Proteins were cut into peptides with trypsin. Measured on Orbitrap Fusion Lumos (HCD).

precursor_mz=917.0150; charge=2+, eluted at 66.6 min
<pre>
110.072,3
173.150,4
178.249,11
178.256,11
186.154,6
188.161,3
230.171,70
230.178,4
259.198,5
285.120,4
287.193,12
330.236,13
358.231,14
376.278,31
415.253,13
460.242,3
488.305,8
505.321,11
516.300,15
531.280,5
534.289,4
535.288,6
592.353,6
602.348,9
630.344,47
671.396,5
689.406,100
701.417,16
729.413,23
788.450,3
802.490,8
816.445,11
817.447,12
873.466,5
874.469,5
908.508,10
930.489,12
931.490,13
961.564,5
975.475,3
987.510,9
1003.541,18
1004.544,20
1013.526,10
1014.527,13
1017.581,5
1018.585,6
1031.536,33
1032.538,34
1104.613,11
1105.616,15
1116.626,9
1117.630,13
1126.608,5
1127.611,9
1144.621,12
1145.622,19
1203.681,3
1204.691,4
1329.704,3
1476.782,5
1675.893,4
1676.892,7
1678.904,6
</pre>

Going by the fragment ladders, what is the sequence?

Charge 2+ and m/z 917.0150 put the neutral mass of the precursor at 1832.015 Da.

y fragments, read from the C-terminus, starting with one water and one proton (19.018):
y1 376.278: +357.260 = K(+229.16)
y2 505.321: +129.043 = E
y3 592.353: +87.032 = S
y4 689.406: +97.053 = P
y5 802.490: +113.084 = L/I
y(n) 1017.581: +215.091 = a gap consistent with N + T, or Q + S
y(n) 1104.613: +87.032 = S
y(n) 1203.681: +99.068 = V
Gap between the last y ion and the whole peptide (MH+): 629.34 = an unassigned stretch

b series, reading in from the N-terminus, initial value a proton (1.007):
b1 287.193: +286.186 = G with the terminal +229.16
b2 358.231: +71.038 = A
b3 415.253: +57.022 = G
b4 516.300: +101.047 = T
b5 630.344: +114.044 = N
b6 729.413: +99.069 = V
b7 816.445: +87.032 = S
b8 873.466: +57.021 = G
b9 930.489: +57.023 = G
b10 1031.536: +101.047 = T
b11 1144.621: +113.085 = L/I

The match is [TMT6plex]-GAGTNVSGGTIPSEK[TMT6plex] (calculated mass 1832.005 Da). Note that the steps do not separate L from I.

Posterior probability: 0.99
Fragment matches: y1 376.278, y2 505.321, y3 592.353, y4 689.406, y5 802.490, y8 1017.581, y9 1104.613, y10 1203.681, y10 2+ 602.348, b1 287.193, b2 358.231, b3 415.253, b4 516.300, b5 630.344, b6 729.413, b7 816.445, b8 873.466, b9 930.489, b10 1031.536, b11 1144.621, y4-H2O 671.396, b10-H2O 1013.526, b11-H2O 1126.608, a1 259.198, a2 330.236, a4 488.305, a6 701.417, a7 788.450, a10 1003.541, a11 1116.626, prec-NH3 2+ 908.508, whole tag 230.171, b7 isotope 817.447, b9 isotope 931.490, a10 isotope 1004.544, y8 isotope 1018.585, b10 isotope 1032.538, a11 isotope 1117.630, y10 isotope 1204.691